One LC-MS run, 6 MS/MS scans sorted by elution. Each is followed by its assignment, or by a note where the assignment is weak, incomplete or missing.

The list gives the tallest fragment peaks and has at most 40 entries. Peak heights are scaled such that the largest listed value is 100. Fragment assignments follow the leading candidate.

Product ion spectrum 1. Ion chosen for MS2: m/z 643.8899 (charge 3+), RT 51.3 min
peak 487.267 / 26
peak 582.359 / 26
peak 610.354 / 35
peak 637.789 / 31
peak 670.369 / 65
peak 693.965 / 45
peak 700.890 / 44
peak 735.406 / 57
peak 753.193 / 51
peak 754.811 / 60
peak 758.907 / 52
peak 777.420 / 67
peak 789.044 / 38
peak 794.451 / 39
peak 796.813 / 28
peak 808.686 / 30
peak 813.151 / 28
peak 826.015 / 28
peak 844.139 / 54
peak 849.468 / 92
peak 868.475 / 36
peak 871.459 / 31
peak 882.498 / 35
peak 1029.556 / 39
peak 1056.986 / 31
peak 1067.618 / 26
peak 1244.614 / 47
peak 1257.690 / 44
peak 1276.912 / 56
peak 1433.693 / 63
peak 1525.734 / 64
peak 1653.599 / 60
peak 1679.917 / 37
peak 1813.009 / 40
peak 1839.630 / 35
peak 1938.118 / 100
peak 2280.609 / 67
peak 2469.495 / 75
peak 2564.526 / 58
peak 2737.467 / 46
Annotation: nothing assigned
Match: unassigned

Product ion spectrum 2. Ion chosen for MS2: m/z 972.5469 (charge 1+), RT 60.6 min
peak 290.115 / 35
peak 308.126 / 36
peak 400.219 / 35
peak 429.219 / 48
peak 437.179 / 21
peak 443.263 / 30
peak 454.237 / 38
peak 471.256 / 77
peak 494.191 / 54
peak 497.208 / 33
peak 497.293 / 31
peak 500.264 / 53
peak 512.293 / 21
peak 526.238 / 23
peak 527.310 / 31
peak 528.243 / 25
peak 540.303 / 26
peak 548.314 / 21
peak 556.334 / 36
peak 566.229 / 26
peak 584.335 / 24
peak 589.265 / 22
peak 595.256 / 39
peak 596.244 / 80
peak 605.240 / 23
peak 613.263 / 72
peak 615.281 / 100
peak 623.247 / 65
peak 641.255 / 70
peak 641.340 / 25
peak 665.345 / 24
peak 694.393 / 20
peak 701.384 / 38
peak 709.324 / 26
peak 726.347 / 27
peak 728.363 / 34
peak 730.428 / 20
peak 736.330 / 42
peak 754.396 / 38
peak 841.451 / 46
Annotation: y6 701.384 | b4 400.219 | b5 +A 471.256 | b6 +L 584.335 | b8 +QE 841.451 | b7-H2O 694.393 | a5 443.263
Match: SLAQALQEL
ID confidence: probable
Modifications: none | Precursor mass error: +11.2 ppm | Source protein: Syntaxin-16 (STX16, O14662)

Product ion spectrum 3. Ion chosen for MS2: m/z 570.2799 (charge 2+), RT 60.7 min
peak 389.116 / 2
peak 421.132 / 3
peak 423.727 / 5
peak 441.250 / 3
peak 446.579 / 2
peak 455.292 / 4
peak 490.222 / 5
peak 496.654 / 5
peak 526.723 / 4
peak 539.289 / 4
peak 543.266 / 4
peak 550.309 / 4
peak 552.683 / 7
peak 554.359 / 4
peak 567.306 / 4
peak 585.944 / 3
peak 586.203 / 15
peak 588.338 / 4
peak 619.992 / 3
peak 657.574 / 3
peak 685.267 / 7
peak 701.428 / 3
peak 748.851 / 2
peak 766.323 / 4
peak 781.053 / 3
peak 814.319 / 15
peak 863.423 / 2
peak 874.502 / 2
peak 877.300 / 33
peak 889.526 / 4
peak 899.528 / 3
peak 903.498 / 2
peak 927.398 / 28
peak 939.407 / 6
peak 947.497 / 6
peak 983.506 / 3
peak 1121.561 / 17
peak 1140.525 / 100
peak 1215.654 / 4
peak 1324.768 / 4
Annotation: y5 586.203 | y7 +DI 814.319 | y8 +I 927.398 | b5 554.359 | b6 +F 701.428 | b8 +CV 903.498 | internal IIDI 455.292
Match: VIIDIFCVCD
ID confidence: probable
Modifications: none | Precursor mass error: +4.4 ppm | Source protein: DNA-binding protein RFX6 (RFX6, Q8HWS3)

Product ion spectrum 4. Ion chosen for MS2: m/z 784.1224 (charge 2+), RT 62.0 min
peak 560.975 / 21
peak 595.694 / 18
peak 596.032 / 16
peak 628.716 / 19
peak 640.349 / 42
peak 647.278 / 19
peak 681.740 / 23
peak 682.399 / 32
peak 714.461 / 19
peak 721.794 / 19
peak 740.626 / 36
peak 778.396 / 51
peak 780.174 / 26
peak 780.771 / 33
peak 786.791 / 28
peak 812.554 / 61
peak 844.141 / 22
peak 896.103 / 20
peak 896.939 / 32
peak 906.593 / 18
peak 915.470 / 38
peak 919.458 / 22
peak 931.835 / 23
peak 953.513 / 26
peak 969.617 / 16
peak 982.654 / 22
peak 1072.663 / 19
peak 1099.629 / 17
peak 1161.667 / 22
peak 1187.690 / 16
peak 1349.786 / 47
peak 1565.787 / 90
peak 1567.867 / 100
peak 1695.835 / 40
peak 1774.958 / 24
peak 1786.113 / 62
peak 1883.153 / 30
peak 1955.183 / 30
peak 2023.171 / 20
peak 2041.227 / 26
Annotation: nothing assigned
Match: no peptide assigned

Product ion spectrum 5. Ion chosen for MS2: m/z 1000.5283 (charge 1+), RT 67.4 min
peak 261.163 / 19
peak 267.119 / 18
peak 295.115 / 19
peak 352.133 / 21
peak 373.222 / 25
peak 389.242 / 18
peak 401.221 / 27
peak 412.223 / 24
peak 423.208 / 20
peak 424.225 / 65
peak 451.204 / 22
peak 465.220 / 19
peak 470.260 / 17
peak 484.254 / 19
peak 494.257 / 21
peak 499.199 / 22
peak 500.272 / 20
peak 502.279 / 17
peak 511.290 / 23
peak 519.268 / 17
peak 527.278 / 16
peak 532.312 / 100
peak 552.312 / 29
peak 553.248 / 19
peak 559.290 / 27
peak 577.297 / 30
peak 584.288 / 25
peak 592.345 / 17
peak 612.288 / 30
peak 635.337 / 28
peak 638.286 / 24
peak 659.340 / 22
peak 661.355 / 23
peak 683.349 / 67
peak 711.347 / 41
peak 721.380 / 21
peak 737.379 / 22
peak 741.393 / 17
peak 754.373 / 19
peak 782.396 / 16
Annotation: y4 389.242 | y6 +MG 577.297 | b2 +FL 261.163 | b3 +Y 424.225 | b5 +MG 612.288 | b6 +V 711.347 | b7 +A 782.396 | y6-H2O 559.290 | a5 584.288 | internal YMG 352.133 | internal YMGV 451.204 | internal LYMG 465.220
Match: FLYMGVASL
ID confidence: probable
Modifications: none | Precursor mass error: +11.1 ppm

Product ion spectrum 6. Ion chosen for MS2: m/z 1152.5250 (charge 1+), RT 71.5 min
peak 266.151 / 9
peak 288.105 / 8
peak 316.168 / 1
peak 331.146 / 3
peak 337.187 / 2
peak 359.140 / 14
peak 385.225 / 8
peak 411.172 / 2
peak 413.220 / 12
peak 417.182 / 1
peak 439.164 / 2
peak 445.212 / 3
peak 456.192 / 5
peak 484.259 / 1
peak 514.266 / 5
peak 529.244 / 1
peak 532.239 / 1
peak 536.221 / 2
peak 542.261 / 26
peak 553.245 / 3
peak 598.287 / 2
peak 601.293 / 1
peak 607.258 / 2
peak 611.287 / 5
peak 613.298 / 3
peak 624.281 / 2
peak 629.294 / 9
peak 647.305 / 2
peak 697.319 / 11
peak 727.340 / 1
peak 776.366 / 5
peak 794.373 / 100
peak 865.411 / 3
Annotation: y6 697.319 | y7 +P 794.373 | y8 +A 865.411 | b2 +(ac)-MN 288.105 | b3 +A 359.140 | b4 +P 456.192 | b5 +P 553.245 | b6 +A 624.281 | y7-H2O 776.366 | b5-NH3 536.221 | b6-NH3 607.258 | a3 331.146 | internal APP 266.151 | internal PAF 316.168 | internal APPA 337.187 | internal PPAF 413.220 | internal PAFE 445.212 | internal PAFES 532.239 | internal PPAFE 542.261 | internal PPAFES 629.294
Match: (ac)-MNAPPAFESF
ID confidence: probable
Modifications: acetylation on the N-terminus | Precursor mass error: +19.1 ppm

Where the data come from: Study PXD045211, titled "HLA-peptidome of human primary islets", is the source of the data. Species: Homo sapiens. Sample details: material: pancreatic islets; clinical group: non-diabetic donor; treatment: none (untreated); extract: HLA class I-bound peptides (W6/32 immunoprecipitation). No enzymatic digestion preceded the measurement of these peptides. Instrument = timsTOF SCP.